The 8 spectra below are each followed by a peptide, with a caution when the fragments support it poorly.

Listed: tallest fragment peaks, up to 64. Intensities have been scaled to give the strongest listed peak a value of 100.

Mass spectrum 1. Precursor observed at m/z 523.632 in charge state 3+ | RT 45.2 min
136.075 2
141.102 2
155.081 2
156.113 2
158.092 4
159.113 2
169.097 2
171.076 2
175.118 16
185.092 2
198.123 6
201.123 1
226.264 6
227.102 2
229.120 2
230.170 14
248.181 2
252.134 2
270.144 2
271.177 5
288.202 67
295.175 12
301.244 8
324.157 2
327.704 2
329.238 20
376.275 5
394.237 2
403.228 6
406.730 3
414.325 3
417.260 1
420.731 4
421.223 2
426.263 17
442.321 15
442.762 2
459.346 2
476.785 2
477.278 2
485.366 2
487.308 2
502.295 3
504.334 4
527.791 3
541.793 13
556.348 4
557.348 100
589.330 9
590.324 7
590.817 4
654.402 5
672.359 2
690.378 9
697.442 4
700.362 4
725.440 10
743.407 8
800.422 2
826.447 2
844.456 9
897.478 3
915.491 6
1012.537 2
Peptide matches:
1. (tmt)-VIDPAT(-h2o)ATSVDLR | 0.60
2. (tmt)-VIDPATAT(-h2o)SVDLR | 0.20
3. other | 0.20
Peak annotations, assuming the first:
136.075 2 none
141.102 2 PA-CO internal
155.081 2 AT(-h2o) internal
156.113 2 none
158.092 4 y1-NH3
159.113 2 none
169.097 2 PA internal
171.076 2 none
175.118 16 y1
185.092 2 none
198.123 6 none
201.123 1 ID-CO internal
226.264 6 none
227.102 2 none
229.120 2 ID internal
230.170 14 tag ion
248.181 2 none
252.134 2 PAT(-h2o) internal
270.144 2 none
271.177 5 y2-NH3
288.202 67 y2
295.175 12 none
301.244 8 a1
324.157 2 none
327.704 2 none
329.238 20 b1
376.275 5 none
394.237 2 none
403.228 6 y3
406.730 3 none
414.325 3 a2
417.260 1 none
420.731 4 none
421.223 2 none
426.263 17 none
442.321 15 b2
442.762 2 none
459.346 2 none
476.785 2 none
477.278 2 none
485.366 2 none
487.308 2 none
502.295 3 y4
504.334 4 none
527.791 3 none
541.793 13 none
556.348 4 none
557.348 100 b3
589.330 9 y5
590.324 7 none
590.817 4 none
654.402 5 b4
672.359 2 y6-H2O
690.378 9 y6
697.442 4 a5
700.362 4 none
725.440 10 b5
743.407 8 y7-H2O
800.422 2 none
826.447 2 y8-H2O
844.456 9 y8
897.478 3 y9-H2O
915.491 6 y9
1012.537 2 y10

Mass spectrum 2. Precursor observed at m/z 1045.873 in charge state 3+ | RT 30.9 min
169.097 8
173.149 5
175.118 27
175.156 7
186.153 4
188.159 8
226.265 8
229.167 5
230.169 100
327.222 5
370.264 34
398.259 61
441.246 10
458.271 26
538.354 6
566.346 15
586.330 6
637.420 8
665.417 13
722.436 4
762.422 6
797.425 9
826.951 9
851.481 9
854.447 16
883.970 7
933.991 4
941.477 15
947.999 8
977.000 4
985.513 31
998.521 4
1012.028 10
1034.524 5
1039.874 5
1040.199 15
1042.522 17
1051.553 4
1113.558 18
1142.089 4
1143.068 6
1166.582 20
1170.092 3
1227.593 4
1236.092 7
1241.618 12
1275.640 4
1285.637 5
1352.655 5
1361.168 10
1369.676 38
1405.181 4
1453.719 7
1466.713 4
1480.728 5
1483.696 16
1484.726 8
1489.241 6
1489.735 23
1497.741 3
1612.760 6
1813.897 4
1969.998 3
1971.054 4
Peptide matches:
1. (tmt)-PAPAVGEAEDK(tmt)ENQQATSGPNQPSVR | 0.99
Taxon: Homo sapiens
Peak annotations:
169.097 8 AP internal
173.149 5 none
175.118 27 y1
175.156 7 none
186.153 4 none
188.159 8 none
226.265 8 none
229.167 5 none
230.169 100 tag ion
327.222 5 b1
370.264 34 a2
398.259 61 b2
441.246 10 y4-NH3
458.271 26 y4
538.354 6 a4
566.346 15 b4
586.330 6 y5
637.420 8 a5
665.417 13 b5
722.436 4 b6
762.422 6 b11²⁺
797.425 9 y7
826.951 9 b12²⁺
851.481 9 b7
854.447 16 y8
883.970 7 b13²⁺
933.991 4 none
941.477 15 y9
947.999 8 b14²⁺
977.000 4 y16-NH3²⁺
985.513 31 y16²⁺
998.521 4 none
1012.028 10 b15²⁺
1034.524 5 y17-NH3²⁺
1039.874 5 precursor-H2O³⁺
1040.199 15 precursor-NH3³⁺
1042.522 17 y10
1051.553 4 b9
1113.558 18 y11
1142.089 4 none
1143.068 6 y19²⁺
1166.582 20 b10
1170.092 3 b19²⁺
1227.593 4 y21-NH3²⁺
1236.092 7 y21²⁺
1241.618 12 y12
1275.640 4 b21²⁺
1285.637 5 y22²⁺
1352.655 5 y13-NH3
1361.168 10 y24-NH3²⁺
1369.676 38 y13
1405.181 4 y25²⁺
1453.719 7 none
1466.713 4 none
1480.728 5 none
1483.696 16 none
1484.726 8 none
1489.241 6 none
1489.735 23 none
1497.741 3 none
1612.760 6 y15
1813.897 4 none
1969.998 3 y16
1971.054 4 none

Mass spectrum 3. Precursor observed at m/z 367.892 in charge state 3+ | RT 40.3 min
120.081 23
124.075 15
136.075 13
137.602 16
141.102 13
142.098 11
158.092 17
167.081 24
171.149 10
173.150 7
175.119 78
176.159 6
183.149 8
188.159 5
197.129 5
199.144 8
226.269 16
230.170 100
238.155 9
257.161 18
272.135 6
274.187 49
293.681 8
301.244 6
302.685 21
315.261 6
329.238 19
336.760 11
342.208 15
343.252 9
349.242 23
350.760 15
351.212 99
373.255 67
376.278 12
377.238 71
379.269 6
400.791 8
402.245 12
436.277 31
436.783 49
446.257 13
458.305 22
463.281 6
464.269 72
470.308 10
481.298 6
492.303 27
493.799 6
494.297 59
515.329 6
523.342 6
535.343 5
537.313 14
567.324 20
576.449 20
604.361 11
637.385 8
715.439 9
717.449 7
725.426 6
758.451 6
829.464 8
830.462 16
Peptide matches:
1. (tmt)-FSVS(-h2o)PVVR | 0.85
2. (tmt)-FS(-h2o)VSPVVR | 0.05
Taxon: Homo sapiens
Peak annotations, assuming the first:
120.081 23 imm(F)
124.075 15 none
136.075 13 none
137.602 16 none
141.102 13 none
142.098 11 none
158.092 17 y1-NH3
167.081 24 none
171.149 10 none
173.150 7 none
175.119 78 y1
176.159 6 none
183.149 8 none
188.159 5 none
197.129 5 none
199.144 8 none
226.269 16 none
230.170 100 tag ion
238.155 9 none
257.161 18 y2-NH3
272.135 6 none
274.187 49 y2
293.681 8 none
301.244 6 none
302.685 21 none
315.261 6 none
329.238 19 none
336.760 11 none
342.208 15 none
343.252 9 none
349.242 23 a1
350.760 15 none
351.212 99 none
373.255 67 y3
376.278 12 none
377.238 71 b1
379.269 6 none
400.791 8 none
402.245 12 none
436.277 31 a2
436.783 49 none
446.257 13 b2-H2O
458.305 22 none
463.281 6 none
464.269 72 b2
470.308 10 y4
481.298 6 none
492.303 27 none
493.799 6 none
494.297 59 none
515.329 6 none
523.342 6 none
535.343 5 a3
537.313 14 none
567.324 20 none
576.449 20 none
604.361 11 none
637.385 8 none
715.439 9 none
717.449 7 none
725.426 6 y7
758.451 6 none
829.464 8 none
830.462 16 none

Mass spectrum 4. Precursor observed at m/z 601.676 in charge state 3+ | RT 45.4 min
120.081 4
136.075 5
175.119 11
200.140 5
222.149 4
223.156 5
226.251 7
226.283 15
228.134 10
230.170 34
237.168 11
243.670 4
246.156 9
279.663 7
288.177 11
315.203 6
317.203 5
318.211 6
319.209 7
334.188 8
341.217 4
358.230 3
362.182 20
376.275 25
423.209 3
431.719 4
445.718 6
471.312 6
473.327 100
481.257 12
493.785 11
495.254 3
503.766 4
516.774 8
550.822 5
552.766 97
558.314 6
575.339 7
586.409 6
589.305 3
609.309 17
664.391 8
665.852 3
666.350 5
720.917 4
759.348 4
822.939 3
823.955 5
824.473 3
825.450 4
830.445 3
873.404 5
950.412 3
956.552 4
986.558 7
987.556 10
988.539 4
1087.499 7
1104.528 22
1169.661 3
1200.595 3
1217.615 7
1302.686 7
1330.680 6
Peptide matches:
1. (tmt)-GRDW(diox)NVDLIPK(tmt) | 0.90
Peak annotations:
120.081 4 none
136.075 5 none
175.119 11 none
200.140 5 none
222.149 4 b2²⁺
223.156 5 none
226.251 7 none
226.283 15 none
228.134 10 none
230.170 34 tag ion
237.168 11 y2²⁺
243.670 4 none
246.156 9 none
279.663 7 b3²⁺
288.177 11 none
315.203 6 none
317.203 5 none
318.211 6 none
319.209 7 none
334.188 8 none
341.217 4 none
358.230 3 none
362.182 20 none
376.275 25 y1
423.209 3 none
431.719 4 none
445.718 6 b5²⁺
471.312 6 none
473.327 100 y2
481.257 12 none
493.785 11 none
495.254 3 b6²⁺
503.766 4 none
516.774 8 none
550.822 5 none
552.766 97 b7²⁺
558.314 6 b3
575.339 7 none
586.409 6 y3
589.305 3 none
609.309 17 b8²⁺
664.391 8 none
665.852 3 b9²⁺
666.350 5 b9²⁺ 13C
720.917 4 none
759.348 4 none
822.939 3 none
823.955 5 none
824.473 3 none
825.450 4 none
830.445 3 none
873.404 5 b5-NH3
950.412 3 none
956.552 4 none
986.558 7 none
987.556 10 none
988.539 4 none
1087.499 7 b7-NH3
1104.528 22 b7
1169.661 3 none
1200.595 3 b8-NH3
1217.615 7 b8
1302.686 7 none
1330.680 6 b9

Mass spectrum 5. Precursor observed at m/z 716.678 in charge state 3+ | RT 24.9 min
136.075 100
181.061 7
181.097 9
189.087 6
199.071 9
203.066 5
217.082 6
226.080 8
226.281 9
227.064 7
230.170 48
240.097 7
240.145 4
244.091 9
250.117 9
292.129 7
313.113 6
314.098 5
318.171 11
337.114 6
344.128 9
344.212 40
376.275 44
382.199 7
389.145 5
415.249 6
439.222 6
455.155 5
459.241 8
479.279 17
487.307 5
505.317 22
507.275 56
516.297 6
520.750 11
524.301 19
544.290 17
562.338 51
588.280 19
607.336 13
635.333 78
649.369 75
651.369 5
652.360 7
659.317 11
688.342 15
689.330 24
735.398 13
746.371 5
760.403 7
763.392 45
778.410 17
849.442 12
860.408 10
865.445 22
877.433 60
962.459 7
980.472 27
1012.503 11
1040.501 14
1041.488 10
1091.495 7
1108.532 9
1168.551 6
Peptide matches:
1. (tmt)-NYQQNYQN(deam)SESGEK(tmt) | 0.99
Taxon: Homo sapiens
Peak annotations:
136.075 100 imm(Y)
181.061 7 none
181.097 9 none
189.087 6 SE-CO internal
199.071 9 SE-H2O internal
203.066 5 N(deam)S internal
217.082 6 SE internal
226.080 8 none
226.281 9 none
227.064 7 none
230.170 48 tag ion
240.097 7 none
240.145 4 none
244.091 9 QN(deam) internal
250.117 9 none
292.129 7 YQ internal
313.113 6 none
314.098 5 none
318.171 11 none
337.114 6 none
344.128 9 none
344.212 40 b1
376.275 44 y1
382.199 7 none
389.145 5 none
415.249 6 none
439.222 6 none
455.155 5 none
459.241 8 none
479.279 17 a2
487.307 5 y2-H2O
505.317 22 y2
507.275 56 b2
516.297 6 none
520.750 11 none
524.301 19 none
544.290 17 none
562.338 51 y3
588.280 19 none
607.336 13 a3
635.333 78 b3
649.369 75 y4
651.369 5 none
652.360 7 none
659.317 11 none
688.342 15 none
689.330 24 none
735.398 13 a4
746.371 5 b4-NH3
760.403 7 y5-H2O
763.392 45 b4
778.410 17 y5
849.442 12 a5
860.408 10 b5-NH3
865.445 22 y6
877.433 60 b5
962.459 7 y7-H2O
980.472 27 y7
1012.503 11 a6
1040.501 14 b6
1041.488 10 none
1091.495 7 y8-NH3
1108.532 9 y8
1168.551 6 b7

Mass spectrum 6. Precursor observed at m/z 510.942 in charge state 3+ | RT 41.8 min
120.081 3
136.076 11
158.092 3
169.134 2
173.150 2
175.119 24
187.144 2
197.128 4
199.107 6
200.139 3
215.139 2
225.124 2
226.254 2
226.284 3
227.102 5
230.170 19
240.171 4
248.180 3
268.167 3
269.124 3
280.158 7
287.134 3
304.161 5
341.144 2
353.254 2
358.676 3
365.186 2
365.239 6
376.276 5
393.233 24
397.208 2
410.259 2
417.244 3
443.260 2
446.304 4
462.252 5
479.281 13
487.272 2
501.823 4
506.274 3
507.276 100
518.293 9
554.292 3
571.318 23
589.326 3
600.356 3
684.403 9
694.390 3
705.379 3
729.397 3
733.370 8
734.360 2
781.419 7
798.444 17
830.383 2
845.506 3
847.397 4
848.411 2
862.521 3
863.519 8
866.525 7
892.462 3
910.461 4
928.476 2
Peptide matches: no peptide assigned

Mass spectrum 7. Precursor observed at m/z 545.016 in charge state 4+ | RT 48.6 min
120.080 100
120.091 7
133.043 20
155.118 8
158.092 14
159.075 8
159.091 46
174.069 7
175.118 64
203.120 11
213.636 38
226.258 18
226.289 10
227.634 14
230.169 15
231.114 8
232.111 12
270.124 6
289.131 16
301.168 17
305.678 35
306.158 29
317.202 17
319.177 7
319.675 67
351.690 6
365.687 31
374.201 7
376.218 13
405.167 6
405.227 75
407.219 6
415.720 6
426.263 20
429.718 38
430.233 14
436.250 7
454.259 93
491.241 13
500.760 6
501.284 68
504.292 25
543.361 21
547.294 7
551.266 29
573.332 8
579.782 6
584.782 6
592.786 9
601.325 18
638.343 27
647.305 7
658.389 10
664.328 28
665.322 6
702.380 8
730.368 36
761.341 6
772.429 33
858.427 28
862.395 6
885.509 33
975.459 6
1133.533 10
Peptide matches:
1. (tmt)-SHFEQWGTLTD(-h2o)C(cam)VVMR | 0.45
2. (tmt)-SHFEQWGTLT(-h2o)DC(cam)VVMR | 0.25
3. (tmt)-SHFEQWGT(-h2o)LTDC(cam)VVMR | 0.20
Peak annotations, assuming the first:
120.080 100 imm(F)
120.091 7 none
133.043 20 imm(C(cam))
155.118 8 none
158.092 14 y1-NH3
159.075 8 GT internal
159.091 46 imm(W)
174.069 7 none
175.118 64 y1
203.120 11 y3²⁺
213.636 38 none
226.258 18 none
226.289 10 none
227.634 14 b2²⁺
230.169 15 tag ion
231.114 8 VM internal
232.111 12 none
270.124 6 none
289.131 16 y2-NH3
301.168 17 b3²⁺
305.678 35 none
306.158 29 y2
317.202 17 b1
319.177 7 none
319.675 67 none
351.690 6 none
365.687 31 b4²⁺
374.201 7 none
376.218 13 none
405.167 6 none
405.227 75 y3
407.219 6 none
415.720 6 none
426.263 20 a2
429.718 38 b5²⁺
430.233 14 none
436.250 7 b2-H2O
454.259 93 b2
491.241 13 none
500.760 6 none
501.284 68 none
504.292 25 y4
543.361 21 none
547.294 7 none
551.266 29 b7²⁺
573.332 8 a3
579.782 6 none
584.782 6 none
592.786 9 b8-H2O²⁺
601.325 18 b3
638.343 27 none
647.305 7 y5-NH3
658.389 10 none
664.328 28 y5
665.322 6 none
702.380 8 none
730.368 36 b4
761.341 6 y6
772.429 33 none
858.427 28 b5
862.395 6 y7
885.509 33 none
975.459 6 y8
1133.533 10 y10

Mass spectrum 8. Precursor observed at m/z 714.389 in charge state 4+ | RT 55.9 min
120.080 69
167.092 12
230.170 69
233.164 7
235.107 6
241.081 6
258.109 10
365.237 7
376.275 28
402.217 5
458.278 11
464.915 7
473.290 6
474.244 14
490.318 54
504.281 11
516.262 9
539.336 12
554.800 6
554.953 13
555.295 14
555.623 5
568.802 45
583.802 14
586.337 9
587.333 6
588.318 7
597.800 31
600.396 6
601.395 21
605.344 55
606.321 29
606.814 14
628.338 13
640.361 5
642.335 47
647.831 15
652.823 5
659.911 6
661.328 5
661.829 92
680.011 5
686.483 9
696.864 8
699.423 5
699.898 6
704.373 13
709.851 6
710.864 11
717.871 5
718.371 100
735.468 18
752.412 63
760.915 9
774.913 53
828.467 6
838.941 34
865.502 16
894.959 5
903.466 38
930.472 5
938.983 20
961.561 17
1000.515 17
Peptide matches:
1. (tmt)-IDQLEGDH(cam)QLIQEALIFDNK(tmt) | 0.90
Taxon: Homo sapiens
Peak annotations:
120.080 69 imm(F)
167.092 12 none
230.170 69 tag ion
233.164 7 none
235.107 6 none
241.081 6 none
258.109 10 QE internal
365.237 7 none
376.275 28 y1
402.217 5 none
458.278 11 b2
464.915 7 none
473.290 6 y2-NH3
474.244 14 none
490.318 54 y2
504.281 11 none
516.262 9 none
539.336 12 none
554.800 6 none
554.953 13 none
555.295 14 none
555.623 5 none
568.802 45 none
583.802 14 none
586.337 9 b3
587.333 6 y3-H2O
588.318 7 y3-NH3
597.800 31 b8²⁺
600.396 6 none
601.395 21 none
605.344 55 y3
606.321 29 none
606.814 14 none
628.338 13 none
640.361 5 none
642.335 47 none
647.831 15 none
652.823 5 b9-H2O²⁺
659.911 6 none
661.328 5 none
661.829 92 b9²⁺
680.011 5 none
686.483 9 none
696.864 8 none
699.423 5 b4
699.898 6 none
704.373 13 none
709.851 6 b10-NH3²⁺
710.864 11 none
717.871 5 none
718.371 100 b10²⁺
735.468 18 none
752.412 63 y4
760.915 9 none
774.913 53 b11²⁺
828.467 6 b5
838.941 34 b12²⁺
865.502 16 y5
894.959 5 none
903.466 38 b13²⁺
930.472 5 b14-NH3²⁺
938.983 20 b14²⁺
961.561 17 y6-NH3
1000.515 17 b7

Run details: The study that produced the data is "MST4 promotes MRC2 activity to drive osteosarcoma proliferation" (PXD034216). The origin of the sample is Homo sapiens. The study examines how the kinase MST4 drives osteosarcoma cell proliferation. SaOS-2 osteosarcoma cells overexpressing MST4 were compared with empty-vector control cells (three dish replicates each) by TMT-labelled quantitative proteomics, with follow-up PRM validation and siRNA knockdown of candidate proteins. The digest was prepared with trypsin. Fragmentation by HCD; spectra measured on Orbitrap Fusion.